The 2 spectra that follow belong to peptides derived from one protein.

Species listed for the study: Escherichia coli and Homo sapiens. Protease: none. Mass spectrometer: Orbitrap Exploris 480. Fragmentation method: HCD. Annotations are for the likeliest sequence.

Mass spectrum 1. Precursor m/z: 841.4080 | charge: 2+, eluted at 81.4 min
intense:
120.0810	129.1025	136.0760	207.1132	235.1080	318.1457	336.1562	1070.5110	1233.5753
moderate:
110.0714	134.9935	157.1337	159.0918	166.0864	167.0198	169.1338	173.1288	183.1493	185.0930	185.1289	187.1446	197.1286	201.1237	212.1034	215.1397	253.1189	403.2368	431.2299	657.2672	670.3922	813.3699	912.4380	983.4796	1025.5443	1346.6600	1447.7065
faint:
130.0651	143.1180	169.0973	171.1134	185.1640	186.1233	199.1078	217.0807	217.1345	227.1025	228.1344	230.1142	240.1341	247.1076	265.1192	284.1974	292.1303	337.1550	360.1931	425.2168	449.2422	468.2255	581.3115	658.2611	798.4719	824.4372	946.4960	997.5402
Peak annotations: 166.0864 = y1 +F | 253.1189 = y2 +S | 657.2672 = y6 | 813.3699 = y7 +R | 912.4380 = y8 +V | 983.4796 = y9 +A | 1070.5110 = y10 +S | 1233.5753 = y11 +Y | 1346.6600 = y12 +L | 1447.7065 = y13 +T | 235.1080 = b2 +AY | 336.1562 = b3 +T | 449.2422 = b4 +L | 1025.5443 = b9 | 318.1457 = b3-18 | 431.2299 = b4-18 | 207.1132 = a2 | 143.1180 = internal AV-28 | 171.1134 = internal AV | 187.1446 = internal TL-28 | 197.1286 = internal TL-18 | 215.1397 = internal TL | 247.1076 = internal YT-18 | 265.1192 = internal YT | 120.0810 = immonium F | 136.0760 = immonium Y
Assignment: AYTLYSAVRPFGCSF
P(correct): 0.99
Other contenders: none found

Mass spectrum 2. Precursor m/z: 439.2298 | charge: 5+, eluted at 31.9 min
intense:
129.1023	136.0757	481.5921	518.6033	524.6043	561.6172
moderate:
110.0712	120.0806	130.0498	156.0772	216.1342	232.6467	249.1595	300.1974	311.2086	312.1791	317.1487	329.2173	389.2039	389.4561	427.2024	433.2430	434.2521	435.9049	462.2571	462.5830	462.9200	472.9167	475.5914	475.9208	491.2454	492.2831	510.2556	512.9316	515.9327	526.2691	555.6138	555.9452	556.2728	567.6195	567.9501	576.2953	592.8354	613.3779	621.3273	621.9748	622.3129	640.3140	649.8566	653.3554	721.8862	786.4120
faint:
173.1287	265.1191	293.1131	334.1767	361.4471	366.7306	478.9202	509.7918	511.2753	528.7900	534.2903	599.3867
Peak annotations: 156.0772 = y1 +H | 312.1791 = y2 +R | 427.2024 = y3 +D | 526.2691 = y4 +V | 640.3140 = y5 +N | 528.7900 = y8^2 +RLF | 592.8354 = y9^2 +K | 649.8566 = y10^2 +N | 462.5830 = y11^3 +S | 721.8862 = y12^2 +G | 481.5921 = y12^3 | 786.4120 = y13^2 +E | 524.6043 = y13^3 | 567.6195 = y14^3 +E | 621.9748 = y15^3 +Y | 216.1342 = b2 +SK | 329.2173 = b3 +L | 492.2831 = b4 +Y | 621.3273 = b5 +E | 622.3129 = y5-18 | 311.2086 = b3-18 | 265.1191 = internal YE-28 | 293.1131 = internal YE | 534.2903 = internal KLYE | 110.0712 = immonium H | 120.0806 = immonium F | 136.0757 = immonium Y | 462.9200 = y11^3+i | 567.9501 = y14^3+i
Assignment: SKLYEEGSNKRLFNVDRH
P(correct): 0.99
Other contenders: none found

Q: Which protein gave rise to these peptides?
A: Proteasome subunit alpha type-3 (PSMA3, P25788, Homo sapiens).

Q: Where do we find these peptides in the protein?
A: SKLYEEGSNKRLFNVDRH (56-73), AYTLYSAVRPFGCSF (122-136).

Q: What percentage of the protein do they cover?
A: The peptides include 33 of the 255 residues of the protein (13%).